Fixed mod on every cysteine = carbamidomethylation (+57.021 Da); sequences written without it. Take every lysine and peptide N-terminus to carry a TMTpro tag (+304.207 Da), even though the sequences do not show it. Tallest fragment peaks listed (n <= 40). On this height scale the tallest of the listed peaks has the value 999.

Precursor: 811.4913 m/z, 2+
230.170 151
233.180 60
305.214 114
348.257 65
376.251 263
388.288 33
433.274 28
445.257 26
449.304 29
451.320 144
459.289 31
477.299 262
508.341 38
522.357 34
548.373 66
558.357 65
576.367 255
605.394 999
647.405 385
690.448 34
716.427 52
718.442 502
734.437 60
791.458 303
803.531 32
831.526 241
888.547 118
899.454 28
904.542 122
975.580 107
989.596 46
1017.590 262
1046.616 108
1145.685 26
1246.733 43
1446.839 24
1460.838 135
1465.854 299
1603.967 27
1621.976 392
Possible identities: {"ATVAAIGEPGK": "99%"}
Modified residues: only the fixed ones
Molecular formula: C60[13C]14H126N14[15N]4O21
Mass error: -1.0 ppm
Protein's organism: Python bivittatus
Measured neutral mass: 1620.968 Da
Peptide ends: one end was not made by the enzyme
Residues whose order the peaks leave open: none
Annotated peaks:
* 451.320 = y1
* 508.341 = y2
* 605.394 = y3
* 734.437 = y4
* 791.458 = y5
* 904.542 = y6
* 975.580 = y7
* 1046.616 = y8
* 1145.685 = y9
* 1246.733 = y10
* 376.251 = b1
* 477.299 = b2
* 576.367 = b3
* 647.405 = b4
* 718.442 = b5
* 831.526 = b6
* 888.547 = b7
* 1017.590 = b8
* 716.427 = y4-H2O
* 459.289 = b2-H2O
* 558.357 = b3-H2O
* 348.257 = a1
* 449.304 = a2
* 548.373 = a3
* 690.448 = a5
* 803.531 = a6
* 989.596 = a8
* 1621.976 = parent
* 305.214 = whole tag

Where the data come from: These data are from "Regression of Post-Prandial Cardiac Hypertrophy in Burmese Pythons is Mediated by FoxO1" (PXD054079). The biological material was derived from Python bivittatus. Conditions of this sample: material: heart ventricle tissue; mixed: pooled feeding timepoints (TMT multiplex). enzyme=trypsin. These spectra were measured on Q Exactive HF-X. Multiply charged fragments may be listed at their singly charged m/z, since the data were charge-deconvoluted.